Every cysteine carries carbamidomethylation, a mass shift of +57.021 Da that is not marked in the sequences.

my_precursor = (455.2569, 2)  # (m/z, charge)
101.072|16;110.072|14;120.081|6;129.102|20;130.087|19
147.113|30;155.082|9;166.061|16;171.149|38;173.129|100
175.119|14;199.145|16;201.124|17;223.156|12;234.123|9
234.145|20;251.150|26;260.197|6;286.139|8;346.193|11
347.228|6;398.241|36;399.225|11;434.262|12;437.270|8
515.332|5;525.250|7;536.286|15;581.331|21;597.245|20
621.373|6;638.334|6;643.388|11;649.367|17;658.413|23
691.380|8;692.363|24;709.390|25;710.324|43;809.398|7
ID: SLQFSISK 0.99
Modified residues: none; Error: +2.8 ppm; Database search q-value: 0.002; Order not fixed by the main ion series: S1-L2
Ions assigned: 147.113 [y1], 234.145 [y2], 347.228 [y3], 434.262 [y4], 581.331 [y5], 709.390 [y6], 201.124 [b2], 129.102 [y1-H2O], 130.087 [y1-NH3], 691.380 [y6-H2O], 692.363 [y6-NH3], 346.193 [y6-H2O^2], 173.129 [a2], 101.072 [Imm-Q], 120.081 [Imm-F]

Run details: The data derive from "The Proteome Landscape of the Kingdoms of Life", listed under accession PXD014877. Recorded for this sample: organism: Gallus gallus; fraction: high-pH fraction 7. Proteolysis was carried out with trypsin. MS2 spectra: HCD, acquired on Q Exactive.